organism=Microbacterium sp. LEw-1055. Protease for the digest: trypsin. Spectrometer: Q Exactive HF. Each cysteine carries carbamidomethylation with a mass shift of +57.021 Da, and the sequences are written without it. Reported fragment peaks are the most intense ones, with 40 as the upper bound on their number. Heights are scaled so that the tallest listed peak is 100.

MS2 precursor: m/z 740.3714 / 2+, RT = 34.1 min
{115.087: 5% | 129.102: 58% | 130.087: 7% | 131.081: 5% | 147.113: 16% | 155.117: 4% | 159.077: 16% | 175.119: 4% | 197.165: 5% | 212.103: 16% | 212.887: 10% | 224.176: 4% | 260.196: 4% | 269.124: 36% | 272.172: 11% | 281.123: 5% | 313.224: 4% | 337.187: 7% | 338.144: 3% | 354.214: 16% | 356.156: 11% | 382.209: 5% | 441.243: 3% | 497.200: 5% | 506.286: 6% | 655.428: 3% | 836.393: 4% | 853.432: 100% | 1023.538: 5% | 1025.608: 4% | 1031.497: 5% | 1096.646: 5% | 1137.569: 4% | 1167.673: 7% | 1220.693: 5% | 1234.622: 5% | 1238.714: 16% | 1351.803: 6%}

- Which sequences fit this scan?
  SASPNGIPSYPHPR (0.99)

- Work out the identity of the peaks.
  853.432  y7
269.124  int. PNG
159.077  b2
356.156  int. SPNG
272.172  y2
506.286  y4
382.209  int. PNGI
1234.622  y11
131.081  a2
497.200  b6-NH3
1023.538  y9
175.119  y1

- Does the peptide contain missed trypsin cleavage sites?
  It has none.